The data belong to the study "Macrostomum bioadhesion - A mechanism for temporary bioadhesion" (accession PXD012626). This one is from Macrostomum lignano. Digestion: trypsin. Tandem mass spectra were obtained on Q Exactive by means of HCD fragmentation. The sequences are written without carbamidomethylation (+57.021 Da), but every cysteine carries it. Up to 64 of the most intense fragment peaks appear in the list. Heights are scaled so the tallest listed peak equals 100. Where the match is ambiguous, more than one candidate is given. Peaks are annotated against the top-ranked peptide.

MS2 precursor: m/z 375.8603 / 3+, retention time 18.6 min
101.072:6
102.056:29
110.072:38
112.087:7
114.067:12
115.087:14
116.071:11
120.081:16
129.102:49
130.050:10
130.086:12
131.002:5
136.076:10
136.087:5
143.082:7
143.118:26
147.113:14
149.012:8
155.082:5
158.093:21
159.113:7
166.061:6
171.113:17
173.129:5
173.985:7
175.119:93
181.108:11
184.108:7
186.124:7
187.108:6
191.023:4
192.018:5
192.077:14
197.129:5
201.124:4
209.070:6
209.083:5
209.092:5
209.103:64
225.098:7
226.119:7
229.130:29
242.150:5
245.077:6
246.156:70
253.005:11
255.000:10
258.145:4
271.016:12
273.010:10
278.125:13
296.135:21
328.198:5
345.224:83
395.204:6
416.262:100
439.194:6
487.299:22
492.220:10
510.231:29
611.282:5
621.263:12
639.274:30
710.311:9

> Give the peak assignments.
m/z 175.119: y_1
m/z 246.156: y_2
m/z 345.224: y_3
m/z 416.262: y_4
m/z 487.299: y_5
m/z 209.103: b_2
m/z 296.135: b_3
m/z 395.204: b_4
m/z 510.231: b_5
m/z 639.274: b_6
m/z 710.311: b_7
m/z 158.093: y_1-17
m/z 229.130: y_2-17
m/z 328.198: y_3-17
m/z 278.125: b_3-18
m/z 492.220: b_5-18
m/z 621.263: b_6-18
m/z 181.108: a_2
m/z 611.282: a_6
m/z 115.087: int. AA-28
m/z 143.082: int. AA
m/z 143.118: int. AV-28
m/z 159.113: int. SV-28
m/z 171.113: int. AV
m/z 187.108: int. SV
m/z 225.098: int. HS
m/z 242.150: int. AAV
m/z 245.077: int. DE
m/z 439.194: int. HSVD
m/z 102.056: E immonium
m/z 110.072: H immonium
m/z 112.087: R-17 immonium

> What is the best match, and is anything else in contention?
{"AHSVDEAAVAR": 0.99}